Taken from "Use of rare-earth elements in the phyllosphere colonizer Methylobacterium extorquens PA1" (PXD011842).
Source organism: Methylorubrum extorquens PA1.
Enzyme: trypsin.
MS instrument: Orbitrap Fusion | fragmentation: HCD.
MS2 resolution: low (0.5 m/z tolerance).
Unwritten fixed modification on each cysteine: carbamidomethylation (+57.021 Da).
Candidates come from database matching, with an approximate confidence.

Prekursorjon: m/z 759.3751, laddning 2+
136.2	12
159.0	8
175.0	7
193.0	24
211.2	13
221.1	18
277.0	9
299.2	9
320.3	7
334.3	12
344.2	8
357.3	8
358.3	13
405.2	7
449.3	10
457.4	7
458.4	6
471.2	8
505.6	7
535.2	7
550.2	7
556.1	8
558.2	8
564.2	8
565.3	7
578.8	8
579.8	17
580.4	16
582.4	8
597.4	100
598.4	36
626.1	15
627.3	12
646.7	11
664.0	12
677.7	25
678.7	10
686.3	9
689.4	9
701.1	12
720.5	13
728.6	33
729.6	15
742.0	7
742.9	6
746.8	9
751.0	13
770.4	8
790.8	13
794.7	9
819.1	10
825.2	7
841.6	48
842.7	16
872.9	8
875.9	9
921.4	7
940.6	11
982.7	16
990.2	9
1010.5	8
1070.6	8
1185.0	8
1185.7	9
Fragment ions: 175.0: y1, 597.4: y5, 728.6: y6, 841.6: y7, 940.6: y8, 471.2: y8^2, 221.1: b2, 334.3: b3, 449.3: b4, 921.4: b8, 580.4: y5-NH3, 193.0: a2, 550.2: a5, 136.2: imm(Y), 598.4: y5+i, 729.6: y6+i, 842.7: y7+i
Suggested sequence: GYIDEVIMPHSTR
Conf.: confident, 99%
Mods: none | Elemental formula: C66H104N18O21S | Calculated mass: 1516.7344 Da | Precursor mass error: +0.8 ppm | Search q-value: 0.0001 | From protein: Propionyl-CoA carboxylase beta chain (BK022_03445, A0A1S1P9U8) | Position in protein: 471-483 | Observed mass: 1516.736 Da